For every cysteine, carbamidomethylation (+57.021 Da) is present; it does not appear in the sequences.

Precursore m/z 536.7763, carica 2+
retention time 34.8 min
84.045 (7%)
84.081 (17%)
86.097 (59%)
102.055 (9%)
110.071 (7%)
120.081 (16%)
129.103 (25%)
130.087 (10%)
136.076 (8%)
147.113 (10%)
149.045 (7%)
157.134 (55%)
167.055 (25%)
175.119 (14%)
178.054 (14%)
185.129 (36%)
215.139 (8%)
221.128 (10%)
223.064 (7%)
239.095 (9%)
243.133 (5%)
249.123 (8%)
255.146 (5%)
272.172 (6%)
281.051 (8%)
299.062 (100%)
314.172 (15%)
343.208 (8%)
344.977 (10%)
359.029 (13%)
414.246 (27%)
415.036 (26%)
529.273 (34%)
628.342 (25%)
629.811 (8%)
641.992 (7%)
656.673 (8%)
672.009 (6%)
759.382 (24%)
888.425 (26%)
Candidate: ALEMVDAAPR - firm, 99%
Chemical formula: C45H77N13O15S
Monoisotopic mass: 1071.5383 Da
Precursor mass error: -0.2 ppm
Backbone bonds with an ion: 8 of 9
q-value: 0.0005
Species: Frankia alni
Observed mass: 1071.538 Da
Stretches of unproven order: A1-L2
Assigned peaks:
84.045 immonium E-H2O
86.097 immonium L/I
102.055 immonium E
157.134 a2
175.119 y1
185.129 b2
215.139 int. LE-CO
243.133 int. LE
255.146 y2-NH3
272.172 y2
314.172 b3
343.208 y3
414.246 y4
529.273 y5
628.342 y6
759.382 y7
888.425 y8

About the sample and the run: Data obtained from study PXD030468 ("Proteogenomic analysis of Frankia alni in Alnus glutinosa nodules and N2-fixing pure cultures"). The sample derives from Frankia alni. The sample: strain: ACN14a. Protein cleavage by trypsin. Instrument = Q Exactive HF.